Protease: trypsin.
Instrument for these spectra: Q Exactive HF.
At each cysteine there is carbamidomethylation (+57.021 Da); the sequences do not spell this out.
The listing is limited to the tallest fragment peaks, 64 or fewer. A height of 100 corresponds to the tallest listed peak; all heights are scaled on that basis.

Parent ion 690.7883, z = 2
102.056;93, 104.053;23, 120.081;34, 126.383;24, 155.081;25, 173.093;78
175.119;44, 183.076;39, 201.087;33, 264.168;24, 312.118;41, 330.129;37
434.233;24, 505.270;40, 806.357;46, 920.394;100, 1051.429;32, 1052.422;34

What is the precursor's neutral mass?
1379.562 Da, the result of (m/z minus 1.00728) times 2.

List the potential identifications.
1. EAEMNGDEATASR, 99%

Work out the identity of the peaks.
{"y9": 920.394, "a1": 102.056, "a2": 173.093, "y8": 806.357, "y1": 175.119, "b3-H2O": 312.118, "y5": 505.270, "b2-H2O": 183.076, "b3": 330.129, "b2": 201.087, "y10": 1051.429, "y4": 434.233, "imm M": 104.053}

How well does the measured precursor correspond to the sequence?
The expected m/z is 690.7884, making the error -0.2 ppm.

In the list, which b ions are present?
b2 and b3.

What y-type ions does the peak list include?
y1, y4, y5, y8, y9 and y10.